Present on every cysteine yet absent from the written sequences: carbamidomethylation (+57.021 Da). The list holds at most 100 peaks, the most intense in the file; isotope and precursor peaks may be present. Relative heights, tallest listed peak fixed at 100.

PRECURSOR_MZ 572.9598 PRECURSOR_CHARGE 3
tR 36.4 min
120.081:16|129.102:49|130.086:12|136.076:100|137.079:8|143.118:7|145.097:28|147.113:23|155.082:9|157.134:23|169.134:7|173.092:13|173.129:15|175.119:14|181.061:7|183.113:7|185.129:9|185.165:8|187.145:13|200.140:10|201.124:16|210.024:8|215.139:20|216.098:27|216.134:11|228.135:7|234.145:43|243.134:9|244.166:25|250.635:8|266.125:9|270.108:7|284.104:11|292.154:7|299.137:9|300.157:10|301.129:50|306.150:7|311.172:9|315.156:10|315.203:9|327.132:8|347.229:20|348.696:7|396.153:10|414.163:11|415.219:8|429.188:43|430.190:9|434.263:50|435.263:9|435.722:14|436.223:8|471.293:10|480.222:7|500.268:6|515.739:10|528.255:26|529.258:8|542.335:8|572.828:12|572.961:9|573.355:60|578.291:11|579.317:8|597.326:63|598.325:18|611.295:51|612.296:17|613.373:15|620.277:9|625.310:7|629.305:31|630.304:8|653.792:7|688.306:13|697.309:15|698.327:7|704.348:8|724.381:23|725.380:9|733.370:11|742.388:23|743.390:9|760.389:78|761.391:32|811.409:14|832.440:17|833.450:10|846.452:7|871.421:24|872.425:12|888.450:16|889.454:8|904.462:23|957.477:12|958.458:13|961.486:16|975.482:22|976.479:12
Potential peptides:
1) YHQVTLSQYYSLSK (confidence 0.99)
PTMs: none; Formula: C79H117N19O24; Monoisotopic mass: 1715.8519 Da; Precursor error: +3.3 ppm; Explained intensity: 69%; Bonds covered: 12 of 13; Precursor neutral mass: 1715.858 Da; Order not shown by the fragments: Y1-H2
Fragment annotation:
* 129.10 = y1-H2O
* 130.09 = y1-NH3
* 136.08 = immonium Y
* 137.08 = immonium Y isotope
* 147.11 = y1
* 173.13 = int. VT-CO
* 183.11 = int. VT-H2O
* 187.15 = int. TL-CO
* 200.14 = int. QV-CO
* 201.12 = int. VT
* 215.14 = int. TL
* 216.10 = int. SQ
* 216.13 = y2-H2O
* 228.14 = int. QV
* 234.15 = y2
* 266.13 = int. HQ
* 301.13 = b2
* 306.15 = b5-H2O++
* 315.16 = b5++
* 327.13 = int. YY
* 347.23 = y3
* 396.15 = int. YYS-H2O
* 414.16 = int. YYS
* 415.22 = b7++
* 429.19 = b3
* 430.19 = b3 isotope
* 434.26 = y4
* 435.26 = y4 isotope
* 435.72 = y7-H2O++
* 436.22 = y7-H2O++ isotope
* 528.26 = b4
* 529.26 = b4 isotope
* 572.96 = precursor+++
* 579.32 = y5-H2O
* 597.33 = y5
* 598.33 = y5 isotope
* 611.30 = b5-H2O
* 612.30 = b5-H2O isotope
* 629.31 = b5
* 630.30 = b5 isotope
* 724.38 = b6-H2O
* 725.38 = b6-H2O isotope
* 733.37 = b12-H2O++
* 742.39 = b6
* 743.39 = b6 isotope
* 760.39 = y6
* 761.39 = y6 isotope
* 811.41 = b7-H2O
* 871.42 = y7-NH3
* 872.43 = y7-NH3 isotope
* 888.45 = y7
* 889.45 = y7 isotope
* 957.48 = b8
* 958.46 = y8-NH3
* 975.48 = y8
* 976.48 = y8 isotope

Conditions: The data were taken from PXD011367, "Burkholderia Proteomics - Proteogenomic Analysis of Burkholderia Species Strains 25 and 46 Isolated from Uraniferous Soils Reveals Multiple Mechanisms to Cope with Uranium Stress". The material is from Burkholderia sp. H5.7(2011). Recorded for this sample: strain: SRS-46; genome: SAMN08567954; material: cells; treatment: uranyl nitrate; dose: 1000 µM uranium; time: 1 day; medium: 4 M medium with 0.04% yeast extract. For digestion, trypsin was used. Note that the instrument was Q Exactive.